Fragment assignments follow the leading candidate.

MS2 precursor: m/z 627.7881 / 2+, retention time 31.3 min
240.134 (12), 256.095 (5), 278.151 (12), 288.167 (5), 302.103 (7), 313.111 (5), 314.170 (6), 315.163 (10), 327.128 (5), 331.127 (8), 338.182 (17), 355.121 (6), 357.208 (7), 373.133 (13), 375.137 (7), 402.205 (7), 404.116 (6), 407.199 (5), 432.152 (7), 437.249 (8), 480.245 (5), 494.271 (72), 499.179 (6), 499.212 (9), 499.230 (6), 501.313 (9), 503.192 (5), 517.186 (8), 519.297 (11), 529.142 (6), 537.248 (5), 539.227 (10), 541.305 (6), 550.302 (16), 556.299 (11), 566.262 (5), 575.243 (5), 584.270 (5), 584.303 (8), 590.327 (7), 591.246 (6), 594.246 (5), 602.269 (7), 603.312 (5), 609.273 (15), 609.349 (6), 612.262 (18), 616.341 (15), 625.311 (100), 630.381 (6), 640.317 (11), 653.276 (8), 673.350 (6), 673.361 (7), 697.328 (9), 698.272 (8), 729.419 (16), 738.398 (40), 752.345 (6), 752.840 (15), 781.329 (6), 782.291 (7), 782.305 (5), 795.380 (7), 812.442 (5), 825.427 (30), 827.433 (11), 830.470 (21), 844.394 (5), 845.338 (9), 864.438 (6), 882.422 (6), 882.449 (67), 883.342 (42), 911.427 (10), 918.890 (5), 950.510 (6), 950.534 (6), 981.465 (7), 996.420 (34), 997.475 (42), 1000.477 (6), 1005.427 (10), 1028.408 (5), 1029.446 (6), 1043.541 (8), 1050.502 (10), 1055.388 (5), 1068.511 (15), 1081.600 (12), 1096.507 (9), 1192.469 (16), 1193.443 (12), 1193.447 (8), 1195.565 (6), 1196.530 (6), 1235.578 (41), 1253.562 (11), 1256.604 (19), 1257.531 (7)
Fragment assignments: 302.103 [b3], 338.182 [y2], 355.121 [b4-H2O], 373.133 [b4], 864.438 [y7-H2O], 882.449 [y7], 1050.502 [y9-H2O], 1068.511 [y9]
Assignment: ADDATTARDYR, probability 90%
Molecular formula: C50H79N17O21; Monoisotopic mass: 1253.5636 Da; Error: -1.6 ppm; Matched intensity: 11%; Bonds covered: 4 of 10; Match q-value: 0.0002; From protein: Isoleucine--tRNA ligase (ileS, Q9AAA5); Taxon: Caulobacter vibrioides; Measured neutral mass: 1253.562 Da

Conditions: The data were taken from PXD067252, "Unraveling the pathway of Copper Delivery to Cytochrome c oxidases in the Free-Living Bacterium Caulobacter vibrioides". Sample organism: Caulobacter vibrioides NA1000. Conditions of this sample: strain: NA1000; material: whole cells. The digestion used trypsin. The experiment used timsTOF Pro as its mass spectrometer.